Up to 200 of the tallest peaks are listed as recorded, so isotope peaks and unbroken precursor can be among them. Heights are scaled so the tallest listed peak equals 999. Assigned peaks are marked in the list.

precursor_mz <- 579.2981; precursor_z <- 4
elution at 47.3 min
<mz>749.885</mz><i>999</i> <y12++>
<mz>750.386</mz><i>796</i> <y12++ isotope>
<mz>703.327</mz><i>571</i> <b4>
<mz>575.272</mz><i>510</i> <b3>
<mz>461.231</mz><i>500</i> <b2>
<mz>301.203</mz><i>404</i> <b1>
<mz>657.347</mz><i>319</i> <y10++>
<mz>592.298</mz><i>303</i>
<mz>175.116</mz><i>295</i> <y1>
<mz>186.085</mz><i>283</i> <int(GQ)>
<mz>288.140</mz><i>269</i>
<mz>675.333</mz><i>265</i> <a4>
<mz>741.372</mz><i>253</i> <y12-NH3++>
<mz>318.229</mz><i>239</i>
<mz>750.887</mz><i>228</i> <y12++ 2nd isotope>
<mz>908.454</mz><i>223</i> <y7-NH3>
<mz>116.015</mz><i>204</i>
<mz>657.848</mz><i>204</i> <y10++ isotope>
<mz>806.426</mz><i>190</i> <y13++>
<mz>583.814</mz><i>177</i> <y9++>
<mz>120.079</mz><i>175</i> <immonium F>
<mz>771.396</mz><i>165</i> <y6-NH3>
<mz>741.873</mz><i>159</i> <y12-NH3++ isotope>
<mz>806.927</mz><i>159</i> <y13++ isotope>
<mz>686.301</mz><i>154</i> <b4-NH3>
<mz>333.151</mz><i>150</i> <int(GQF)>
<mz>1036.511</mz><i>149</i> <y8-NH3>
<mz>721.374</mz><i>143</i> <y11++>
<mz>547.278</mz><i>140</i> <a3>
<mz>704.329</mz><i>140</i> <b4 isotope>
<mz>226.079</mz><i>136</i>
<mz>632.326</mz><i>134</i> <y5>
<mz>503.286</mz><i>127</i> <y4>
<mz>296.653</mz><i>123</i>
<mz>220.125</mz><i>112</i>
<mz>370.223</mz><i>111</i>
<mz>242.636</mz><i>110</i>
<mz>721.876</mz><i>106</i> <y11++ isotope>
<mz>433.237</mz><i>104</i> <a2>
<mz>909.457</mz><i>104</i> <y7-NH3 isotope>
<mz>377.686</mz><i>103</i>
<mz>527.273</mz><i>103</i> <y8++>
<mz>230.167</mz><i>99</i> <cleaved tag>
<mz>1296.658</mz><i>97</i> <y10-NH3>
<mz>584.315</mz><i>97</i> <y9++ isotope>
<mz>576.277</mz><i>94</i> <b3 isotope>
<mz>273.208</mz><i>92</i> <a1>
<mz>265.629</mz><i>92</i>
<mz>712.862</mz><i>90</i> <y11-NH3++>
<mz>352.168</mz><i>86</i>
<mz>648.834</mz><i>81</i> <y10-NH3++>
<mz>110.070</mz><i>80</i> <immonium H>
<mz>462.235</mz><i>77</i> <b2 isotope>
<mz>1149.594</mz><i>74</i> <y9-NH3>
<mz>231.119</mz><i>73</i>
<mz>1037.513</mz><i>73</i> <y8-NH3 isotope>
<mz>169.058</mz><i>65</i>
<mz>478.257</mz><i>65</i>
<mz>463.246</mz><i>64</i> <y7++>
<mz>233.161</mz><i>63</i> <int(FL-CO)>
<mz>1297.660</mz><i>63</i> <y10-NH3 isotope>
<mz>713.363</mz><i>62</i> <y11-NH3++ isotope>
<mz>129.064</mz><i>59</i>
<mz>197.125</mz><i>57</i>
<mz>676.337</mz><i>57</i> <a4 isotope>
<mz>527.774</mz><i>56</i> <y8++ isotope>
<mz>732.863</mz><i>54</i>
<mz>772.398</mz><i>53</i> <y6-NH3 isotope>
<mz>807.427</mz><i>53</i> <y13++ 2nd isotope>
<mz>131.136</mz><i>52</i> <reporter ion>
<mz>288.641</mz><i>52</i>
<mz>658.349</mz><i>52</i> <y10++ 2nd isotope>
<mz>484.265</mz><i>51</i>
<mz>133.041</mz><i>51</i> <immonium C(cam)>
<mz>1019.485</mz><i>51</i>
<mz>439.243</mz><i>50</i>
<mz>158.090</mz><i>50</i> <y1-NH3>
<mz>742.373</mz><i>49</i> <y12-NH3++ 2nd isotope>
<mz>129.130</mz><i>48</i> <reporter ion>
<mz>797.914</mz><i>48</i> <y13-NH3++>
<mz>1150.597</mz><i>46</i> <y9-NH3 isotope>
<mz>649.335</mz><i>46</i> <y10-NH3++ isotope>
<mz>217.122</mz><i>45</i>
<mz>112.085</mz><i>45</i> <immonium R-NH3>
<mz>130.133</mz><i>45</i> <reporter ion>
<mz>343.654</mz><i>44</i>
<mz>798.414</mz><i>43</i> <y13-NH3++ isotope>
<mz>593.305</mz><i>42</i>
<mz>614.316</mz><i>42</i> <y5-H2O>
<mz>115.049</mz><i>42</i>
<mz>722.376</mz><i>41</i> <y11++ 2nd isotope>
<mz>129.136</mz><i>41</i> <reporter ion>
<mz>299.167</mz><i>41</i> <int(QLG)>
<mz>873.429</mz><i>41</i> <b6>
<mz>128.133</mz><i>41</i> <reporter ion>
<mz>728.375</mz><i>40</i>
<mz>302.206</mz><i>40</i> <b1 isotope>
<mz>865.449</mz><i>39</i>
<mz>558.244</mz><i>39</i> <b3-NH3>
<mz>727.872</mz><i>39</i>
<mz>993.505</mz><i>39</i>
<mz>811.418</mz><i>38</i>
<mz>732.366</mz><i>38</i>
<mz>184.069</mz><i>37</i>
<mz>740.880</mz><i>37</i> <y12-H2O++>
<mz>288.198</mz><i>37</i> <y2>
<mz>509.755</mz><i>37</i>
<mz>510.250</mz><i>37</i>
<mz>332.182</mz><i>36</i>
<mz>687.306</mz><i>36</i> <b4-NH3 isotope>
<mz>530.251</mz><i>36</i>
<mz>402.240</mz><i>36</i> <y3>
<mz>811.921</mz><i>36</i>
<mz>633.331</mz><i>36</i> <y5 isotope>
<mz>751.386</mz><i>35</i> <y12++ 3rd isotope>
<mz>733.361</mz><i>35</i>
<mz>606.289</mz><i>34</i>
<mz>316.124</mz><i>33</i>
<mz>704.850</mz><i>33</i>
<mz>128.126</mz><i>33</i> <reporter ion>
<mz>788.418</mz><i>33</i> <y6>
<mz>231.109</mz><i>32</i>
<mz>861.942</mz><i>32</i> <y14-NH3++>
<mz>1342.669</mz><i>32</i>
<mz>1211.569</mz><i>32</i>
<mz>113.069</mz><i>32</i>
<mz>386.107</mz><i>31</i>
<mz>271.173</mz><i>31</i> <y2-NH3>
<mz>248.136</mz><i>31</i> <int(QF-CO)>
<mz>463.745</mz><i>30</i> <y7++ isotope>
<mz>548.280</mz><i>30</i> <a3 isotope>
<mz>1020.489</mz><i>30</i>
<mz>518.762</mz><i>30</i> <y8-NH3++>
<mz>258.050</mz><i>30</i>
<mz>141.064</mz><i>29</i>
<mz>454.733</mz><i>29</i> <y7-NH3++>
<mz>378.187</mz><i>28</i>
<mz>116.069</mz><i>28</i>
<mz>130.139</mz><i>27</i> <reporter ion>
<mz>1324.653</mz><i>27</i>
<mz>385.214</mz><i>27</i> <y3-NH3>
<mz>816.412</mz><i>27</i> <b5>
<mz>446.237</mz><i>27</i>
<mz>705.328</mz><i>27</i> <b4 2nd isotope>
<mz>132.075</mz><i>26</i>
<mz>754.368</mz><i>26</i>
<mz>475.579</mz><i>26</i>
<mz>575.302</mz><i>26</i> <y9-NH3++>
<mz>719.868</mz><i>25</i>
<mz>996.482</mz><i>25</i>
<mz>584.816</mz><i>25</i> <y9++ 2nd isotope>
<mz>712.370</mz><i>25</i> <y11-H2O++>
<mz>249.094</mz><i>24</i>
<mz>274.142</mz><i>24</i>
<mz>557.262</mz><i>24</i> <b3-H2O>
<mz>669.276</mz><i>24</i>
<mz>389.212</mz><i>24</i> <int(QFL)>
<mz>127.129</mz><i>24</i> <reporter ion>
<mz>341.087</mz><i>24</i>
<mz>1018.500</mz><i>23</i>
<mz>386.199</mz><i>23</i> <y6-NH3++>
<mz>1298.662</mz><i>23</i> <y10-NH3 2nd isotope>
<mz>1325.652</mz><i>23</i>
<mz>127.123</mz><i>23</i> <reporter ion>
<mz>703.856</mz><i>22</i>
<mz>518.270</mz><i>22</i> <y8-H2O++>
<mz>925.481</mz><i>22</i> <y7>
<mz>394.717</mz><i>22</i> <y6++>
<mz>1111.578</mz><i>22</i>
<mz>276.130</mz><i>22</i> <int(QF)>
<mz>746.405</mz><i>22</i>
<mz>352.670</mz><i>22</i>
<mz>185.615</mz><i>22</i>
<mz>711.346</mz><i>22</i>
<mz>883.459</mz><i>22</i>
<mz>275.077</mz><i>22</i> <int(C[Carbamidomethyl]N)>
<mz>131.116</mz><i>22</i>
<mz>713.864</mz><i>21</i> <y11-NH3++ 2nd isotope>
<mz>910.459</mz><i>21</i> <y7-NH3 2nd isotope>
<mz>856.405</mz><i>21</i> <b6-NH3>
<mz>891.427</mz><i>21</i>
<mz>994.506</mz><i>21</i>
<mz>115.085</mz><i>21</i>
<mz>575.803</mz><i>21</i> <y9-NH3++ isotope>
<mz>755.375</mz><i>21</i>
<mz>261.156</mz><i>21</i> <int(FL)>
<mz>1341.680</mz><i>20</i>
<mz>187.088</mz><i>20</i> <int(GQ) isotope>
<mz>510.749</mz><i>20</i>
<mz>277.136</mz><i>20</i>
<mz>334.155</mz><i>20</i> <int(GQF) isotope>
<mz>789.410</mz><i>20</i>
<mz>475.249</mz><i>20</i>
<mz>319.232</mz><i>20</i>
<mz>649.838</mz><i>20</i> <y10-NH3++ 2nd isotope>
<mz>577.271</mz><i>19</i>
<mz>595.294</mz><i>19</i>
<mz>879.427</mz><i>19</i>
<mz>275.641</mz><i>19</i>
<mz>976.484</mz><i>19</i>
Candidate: [TMT6plex]-AC[Carbamidomethyl]NQLGQFLQHRETNLR (confidence 99%)
Chemical formula: C95[13C]4H161N32[15N]O29S; Calculated monoisotopic mass: 2313.1963 Da; Precursor mass error: -14.3 ppm; Share of listed intensity explained: 73%; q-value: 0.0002; Neutral mass: 2313.163 Da

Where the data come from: Source organism: Mus musculus. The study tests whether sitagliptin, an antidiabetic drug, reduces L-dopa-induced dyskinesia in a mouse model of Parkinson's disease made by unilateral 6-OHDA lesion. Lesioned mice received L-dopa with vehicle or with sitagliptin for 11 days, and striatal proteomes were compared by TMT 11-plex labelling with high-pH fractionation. Experimental condition: run type: fraction series; material: striatum; mixed conditions: vehicle + L-dopa and sitagliptin + L-dopa; fraction: fraction 09. The protein sample was treated with trypsin for digestion. Fragmentation: HCD; instrument: Orbitrap Exploris 240.